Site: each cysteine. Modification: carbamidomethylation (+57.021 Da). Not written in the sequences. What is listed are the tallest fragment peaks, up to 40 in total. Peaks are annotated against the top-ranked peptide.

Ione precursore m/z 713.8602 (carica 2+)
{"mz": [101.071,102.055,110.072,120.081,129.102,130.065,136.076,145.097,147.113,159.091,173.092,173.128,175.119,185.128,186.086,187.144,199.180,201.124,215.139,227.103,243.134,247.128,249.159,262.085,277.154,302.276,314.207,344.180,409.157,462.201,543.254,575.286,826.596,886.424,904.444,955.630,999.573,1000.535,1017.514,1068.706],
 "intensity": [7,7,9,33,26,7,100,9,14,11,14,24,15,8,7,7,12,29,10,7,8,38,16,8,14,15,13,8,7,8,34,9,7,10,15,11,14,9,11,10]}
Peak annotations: imm(E) = 102.055, imm(Y) = 136.076, a2 = 173.128, b2 = 201.124, y2 = 247.128, internal IVT = 314.207, internal TEL = 344.180, b4 = 462.201, b5 = 575.286, b8-18 = 886.424, b8 = 904.444
Top candidate: SLNM(ox)IVTELYLD [99%]
Share of listed intensity explained: 42% | Backbone bonds with an ion: 5 of 11 | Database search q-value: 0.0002 | Protein's organism: Ectocarpus siliculosus

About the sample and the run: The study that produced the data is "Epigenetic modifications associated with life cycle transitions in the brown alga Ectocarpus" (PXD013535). Sampled organism(s): Ectocarpus siliculosus. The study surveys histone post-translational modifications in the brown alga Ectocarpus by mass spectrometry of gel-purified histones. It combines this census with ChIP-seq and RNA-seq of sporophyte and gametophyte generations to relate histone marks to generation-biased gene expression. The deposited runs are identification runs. Conditions of this sample: strain: Ec32; material: histones from isolated nuclei; extract: acid-extracted histones, SDS-PAGE gel band, protease digest. The proteins had been digested by trypsin. Spectra from Q Exactive HF-X, fragmentation method HCD.